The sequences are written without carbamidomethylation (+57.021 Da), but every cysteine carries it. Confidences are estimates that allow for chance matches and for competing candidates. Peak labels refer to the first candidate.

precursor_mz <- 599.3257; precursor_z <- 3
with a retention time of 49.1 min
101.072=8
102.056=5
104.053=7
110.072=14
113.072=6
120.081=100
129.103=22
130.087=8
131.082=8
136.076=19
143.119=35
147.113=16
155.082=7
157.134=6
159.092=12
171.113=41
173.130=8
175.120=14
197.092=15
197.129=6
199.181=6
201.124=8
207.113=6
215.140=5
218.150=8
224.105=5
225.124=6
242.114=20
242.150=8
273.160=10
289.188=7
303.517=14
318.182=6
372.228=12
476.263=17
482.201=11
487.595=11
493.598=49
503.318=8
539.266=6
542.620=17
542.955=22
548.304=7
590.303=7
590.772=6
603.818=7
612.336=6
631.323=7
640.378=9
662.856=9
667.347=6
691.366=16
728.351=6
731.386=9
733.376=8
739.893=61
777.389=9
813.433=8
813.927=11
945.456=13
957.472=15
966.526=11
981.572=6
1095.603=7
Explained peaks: 147.11 (y1 +K), 218.15 (y2 +A), 289.19 (y3 +A), 503.32 (y5 +TI), 640.38 (y6 +H), 1095.60 (y11), 548.30 (y11++), 612.34 (y12++ +Q), 662.86 (y13++ +T), 691.37 (y14++ +G), 739.89 (y15++ +P), 493.60 (y15+++), 813.43 (y16++ +F), 542.62 (y16+++), 171.11 (b2 +AV), 318.18 (b3 +F), 129.10 (y1-H2O), 130.09 (y1-NH3), 201.12 (y2-NH3), 603.82 (y12-NH3++), 731.39 (y15-NH3++), 143.12 (a2), 155.08 (internal-PG), 197.13 (internal-TI-H2O), 215.14 (internal-TI), 101.07 (imm Q), 104.05 (imm M), 110.07 (imm H), 120.08 (imm F), 542.96 (y16+++ M+1), 813.93 (y16++ M+1)
Candidates, best first:
* AVFPGTQGGPLMHTIAAK - 99%
Calculated monoisotopic mass: 1794.9451 Da; Share of listed intensity explained: 63%; Cleavages seen: 11 of 17; Measured neutral mass: 1794.955 Da

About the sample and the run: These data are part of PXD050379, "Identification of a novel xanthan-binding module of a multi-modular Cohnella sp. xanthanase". The sample analysed here came from Cohnella sp. Culture supernatants in LDS buffer, short NuPAGE run, in-gel trypsin digestion; nanoLC C18 110 min gradient on Q Exactive HF-X, positive DDA HCD; MaxQuant LFQ. Sample details: strain: 56 VKM B-36720; genome: JAZDQE000000000; material: culture supernatant (secretome); extract: in-gel tryptic digest. Proteins were digested with trypsin. Note that fragmentation was by HCD.